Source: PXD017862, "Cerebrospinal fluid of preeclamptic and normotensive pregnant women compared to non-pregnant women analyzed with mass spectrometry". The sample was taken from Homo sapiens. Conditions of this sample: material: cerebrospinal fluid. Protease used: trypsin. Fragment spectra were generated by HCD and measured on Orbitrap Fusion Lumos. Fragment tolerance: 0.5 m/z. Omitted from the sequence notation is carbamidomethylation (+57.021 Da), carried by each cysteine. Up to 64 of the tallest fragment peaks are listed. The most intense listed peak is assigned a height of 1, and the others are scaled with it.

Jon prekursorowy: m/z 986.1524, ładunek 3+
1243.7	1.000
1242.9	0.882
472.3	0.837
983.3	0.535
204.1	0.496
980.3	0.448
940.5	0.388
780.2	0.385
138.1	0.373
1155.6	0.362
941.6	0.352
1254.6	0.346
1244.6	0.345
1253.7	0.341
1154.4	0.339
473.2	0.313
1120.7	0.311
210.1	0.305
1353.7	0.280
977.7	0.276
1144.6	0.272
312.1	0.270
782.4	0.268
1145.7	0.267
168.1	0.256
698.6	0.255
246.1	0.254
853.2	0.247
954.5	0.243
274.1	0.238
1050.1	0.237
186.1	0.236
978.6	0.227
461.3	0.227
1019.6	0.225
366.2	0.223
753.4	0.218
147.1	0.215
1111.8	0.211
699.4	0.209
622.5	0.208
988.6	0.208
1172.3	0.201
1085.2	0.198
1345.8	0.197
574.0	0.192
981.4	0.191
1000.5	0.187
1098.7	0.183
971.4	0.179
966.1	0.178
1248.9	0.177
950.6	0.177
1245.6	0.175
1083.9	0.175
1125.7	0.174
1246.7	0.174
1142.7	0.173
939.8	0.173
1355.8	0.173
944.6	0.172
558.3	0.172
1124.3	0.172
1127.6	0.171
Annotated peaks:
147.1 y1
246.1 y2
461.3 b4
472.3 y4
473.2 y4+i
622.5 b11^2
940.5 y8
971.4 y17^2
1019.6 y18^2
1111.8 b20-18^2
1120.7 b20^2
1127.6 b10-17
1144.6 b10
1154.4 y10
1242.9 b22^2
1243.7 b11
1244.6 b11+i
1253.7 y11
1355.8 b24^2
Sequence: DTLMISRTPEVTCVVVDVSHEDPEVK picked at isotope +1
Match confidence: probable
PTMs: only the fixed ones
Molecular formula: C125H207N33O45S2
Cleavages seen: 12 of 25
Measured neutral mass: 2955.435 Da (M+1 peak)